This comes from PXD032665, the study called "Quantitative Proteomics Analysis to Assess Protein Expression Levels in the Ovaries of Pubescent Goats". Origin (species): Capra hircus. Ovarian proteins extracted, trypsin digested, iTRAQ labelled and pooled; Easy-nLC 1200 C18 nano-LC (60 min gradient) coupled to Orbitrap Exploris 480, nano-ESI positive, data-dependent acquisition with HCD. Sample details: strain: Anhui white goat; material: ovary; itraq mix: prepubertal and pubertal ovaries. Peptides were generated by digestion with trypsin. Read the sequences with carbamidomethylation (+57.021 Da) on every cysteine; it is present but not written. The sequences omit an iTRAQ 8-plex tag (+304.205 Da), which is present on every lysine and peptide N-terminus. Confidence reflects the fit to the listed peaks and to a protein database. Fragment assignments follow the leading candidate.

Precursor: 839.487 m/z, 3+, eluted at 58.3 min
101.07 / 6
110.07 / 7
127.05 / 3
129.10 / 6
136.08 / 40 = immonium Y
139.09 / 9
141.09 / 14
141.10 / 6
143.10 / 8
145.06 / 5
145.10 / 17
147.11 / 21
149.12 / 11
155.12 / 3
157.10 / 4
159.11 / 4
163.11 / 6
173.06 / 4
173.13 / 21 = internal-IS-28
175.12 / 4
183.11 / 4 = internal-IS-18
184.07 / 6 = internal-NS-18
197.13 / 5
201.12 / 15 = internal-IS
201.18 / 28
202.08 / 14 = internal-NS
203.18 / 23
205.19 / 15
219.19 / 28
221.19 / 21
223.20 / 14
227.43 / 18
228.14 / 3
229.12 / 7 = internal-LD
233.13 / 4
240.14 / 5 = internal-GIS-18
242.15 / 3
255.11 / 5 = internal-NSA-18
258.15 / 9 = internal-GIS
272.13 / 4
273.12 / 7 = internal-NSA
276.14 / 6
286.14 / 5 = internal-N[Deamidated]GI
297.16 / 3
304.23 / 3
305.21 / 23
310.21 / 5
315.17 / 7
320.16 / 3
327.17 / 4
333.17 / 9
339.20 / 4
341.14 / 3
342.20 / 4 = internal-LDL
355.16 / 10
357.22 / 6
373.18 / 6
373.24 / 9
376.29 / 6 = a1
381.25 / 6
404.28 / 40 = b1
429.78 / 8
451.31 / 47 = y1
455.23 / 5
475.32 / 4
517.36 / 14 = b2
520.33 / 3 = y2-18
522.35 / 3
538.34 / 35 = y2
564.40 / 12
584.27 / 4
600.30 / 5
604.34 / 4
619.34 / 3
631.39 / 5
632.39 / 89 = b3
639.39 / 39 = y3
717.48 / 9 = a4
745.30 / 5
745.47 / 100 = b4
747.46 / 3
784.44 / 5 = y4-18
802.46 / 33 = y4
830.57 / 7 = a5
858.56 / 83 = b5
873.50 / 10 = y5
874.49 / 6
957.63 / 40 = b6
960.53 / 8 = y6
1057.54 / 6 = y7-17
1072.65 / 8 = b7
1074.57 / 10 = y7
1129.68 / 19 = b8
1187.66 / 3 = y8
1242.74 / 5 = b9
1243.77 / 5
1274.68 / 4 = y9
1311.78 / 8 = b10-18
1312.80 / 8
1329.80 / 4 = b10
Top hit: VLDLIVN[Deamidated]GISINSAYTSK
How sure: confident
Other candidates: n/a
PTMs: deamidation on N7
Explained intensity: 61%
Bond coverage: 17 of 17
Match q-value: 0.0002
Source protein: Calcium-transporting ATPase (ATP2B4, A0A452FKM9)
Neutral mass: 2515.439 Da
Stretches of unproven order: none